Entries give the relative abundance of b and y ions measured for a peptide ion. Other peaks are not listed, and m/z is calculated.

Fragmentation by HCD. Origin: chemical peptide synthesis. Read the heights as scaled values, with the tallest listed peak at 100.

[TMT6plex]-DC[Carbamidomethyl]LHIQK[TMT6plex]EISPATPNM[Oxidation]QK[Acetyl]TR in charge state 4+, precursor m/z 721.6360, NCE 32
175.12	6	y(1)
276.17	8	y(2)
345.20	5	b(1)
361.19	2	y(5)^2
378.19	37	b(4)^2
418.21	5	y(6)^2
434.73	32	b(5)^2
446.27	10	y(3)
451.93	12	b(7)^3
466.73	100	y(7)^2
494.94	42	b(8)^3
498.76	7	b(6)^2
505.23	4	b(2)
517.26	13	y(8)^2
532.64	43	b(9)^3
561.65	64	b(10)^3
574.33	14	y(4)
594.00	13	b(11)^3
601.30	7	y(10)^2
617.68	51	b(12)^3
644.82	1	y(11)^2
651.36	36	b(13)^3
677.39	7	b(7)^2
683.71	2	b(14)^3
741.91	18	b(8)^2
755.37	12	b(4)
770.74	2	b(16)^3
798.45	22	b(9)^2
835.41	12	y(6)
841.97	35	b(10)^2
868.45	32	b(5)
890.49	2	b(11)^2
903.81	1	b(19)^3
926.01	23	b(12)^2
932.46	39	y(7)
944.51	2	y(14)^2
976.54	25	b(13)^2
996.51	1	b(6)
1008.54	2	y(15)^2
1025.06	1	b(14)^2
1033.51	5	y(8)
1065.08	2	y(16)^2
1104.55	2	y(9)
1201.60	5	y(10)
1288.63	3	y(11)

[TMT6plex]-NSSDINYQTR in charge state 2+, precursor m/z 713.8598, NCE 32
175.12	22	y(1)
344.21	22	b(1)
633.30	100	b(4)
681.33	11	y(5)
746.39	33	b(5)
794.42	89	y(6)
860.43	67	b(6)
996.47	22	y(8)
1023.49	33	b(7)
1083.51	33	y(9)
1151.55	22	b(8)
1252.60	22	b(9)

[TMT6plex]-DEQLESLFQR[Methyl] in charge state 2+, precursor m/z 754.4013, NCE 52
189.13	67	y(1)
317.19	8	y(2)
345.20	75	b(1)
464.26	3	y(3)
474.24	68	b(2)
577.35	2	y(4)
602.30	100	b(3)
664.38	4	y(5)
715.38	29	b(4)
793.42	1	y(6)
844.42	27	b(5)
931.46	10	b(6)
1163.61	2	y(9)

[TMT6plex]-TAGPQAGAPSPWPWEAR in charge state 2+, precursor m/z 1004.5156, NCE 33
175.12	40	y(1)
246.16	62	y(2)
331.22	80	b(1)
375.20	11	y(3)
402.26	84	b(2)
459.28	73	b(3)
556.33	3	b(4)
561.28	5	y(4)
658.33	67	y(5)
684.39	45	b(5)
755.42	45	b(6)
775.38	5	y(14)^2
803.89	2	y(15)^2
812.45	36	b(7)
839.41	2	y(16)^2
844.41	4	y(6)
883.48	100	b(8)
941.46	31	y(7)
980.54	3	b(9)
1028.49	6	y(8)
1067.57	31	b(10)
1125.55	71	y(9)
1196.58	11	y(10)
1253.61	40	y(11)
1324.64	17	y(12)
1350.70	21	b(12)
1452.70	2	y(13)
1549.75	16	y(14)
1606.78	19	y(15)
1633.83	1	b(14)
1677.81	13	y(16)
1762.88	3	b(15)
1833.91	2	b(16)

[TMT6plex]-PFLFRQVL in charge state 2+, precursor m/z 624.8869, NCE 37
132.10	14	y(1)
231.17	28	y(2)
327.22	3	b(1)
359.23	3	y(3)
445.78	78	b(5)^2
474.29	46	b(2)
509.81	40	b(6)^2
515.33	9	y(4)
559.34	22	b(7)^2
587.38	100	b(3)
662.40	17	y(5)
734.44	41	b(4)
775.48	14	y(6)
890.54	10	b(5)
922.55	12	y(7)

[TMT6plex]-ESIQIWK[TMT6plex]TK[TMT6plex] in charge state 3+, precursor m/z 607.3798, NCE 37
359.21	27	b(1)
376.28	100	y(1)
417.79	9	y(3)^2
446.24	24	b(2)
477.32	50	y(2)
510.83	24	y(4)^2
559.33	24	b(3)
567.38	12	y(5)^2
631.41	17	y(6)^2
672.41	18	b(7)^2
687.39	46	b(4)
687.95	11	y(7)^2
722.93	6	b(8)^2
731.46	29	y(8)^2
800.47	29	b(5)
986.55	14	b(6)
1020.66	16	y(4)
1133.74	4	y(5)
1261.80	4	y(6)

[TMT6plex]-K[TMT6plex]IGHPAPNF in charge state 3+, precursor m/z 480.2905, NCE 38
166.09	3	y(1)
280.13	8	y(2)
294.22	2	b(1)^2
350.76	2	b(2)^2
377.18	18	y(3)
379.27	11	b(3)^2
447.80	100	b(4)^2
496.33	18	b(5)^2
531.84	22	b(6)^2
587.43	3	b(1)
700.51	1	b(2)
757.53	4	b(3)
894.59	3	b(4)

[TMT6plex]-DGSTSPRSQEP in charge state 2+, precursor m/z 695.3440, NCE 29
116.07	7	y(1)
245.11	2	y(2)
345.20	21	b(1)
402.22	1	b(2)
465.75	13	b(7)^2
489.25	4	b(3)
509.26	5	b(8)^2
573.29	7	b(9)^2
590.30	4	b(4)
637.81	100	b(10)^2
677.33	21	b(5)
713.36	6	y(6)
800.39	3	y(7)
901.44	3	y(8)
1045.49	15	y(10)

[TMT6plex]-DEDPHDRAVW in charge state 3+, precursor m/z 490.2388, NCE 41
205.10	9	y(1)
304.17	2	y(2)
345.20	18	b(1)
392.20	16	y(6)^2
440.72	1	y(7)^2
474.24	25	b(2)
531.30	13	y(4)
547.76	3	b(7)^2
589.27	100	b(3)
646.33	34	y(5)
686.32	3	b(4)
783.39	27	y(6)
880.44	2	y(7)
938.41	1	b(6)

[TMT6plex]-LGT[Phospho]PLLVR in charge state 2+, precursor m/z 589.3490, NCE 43
175.12	100	y(1)
274.19	16	y(2)
343.25	31	b(1)
387.27	14	y(3)
400.28	24	b(2)
500.36	3	y(4)
581.29	3	b(3)
597.41	86	y(5)
791.43	4	b(5)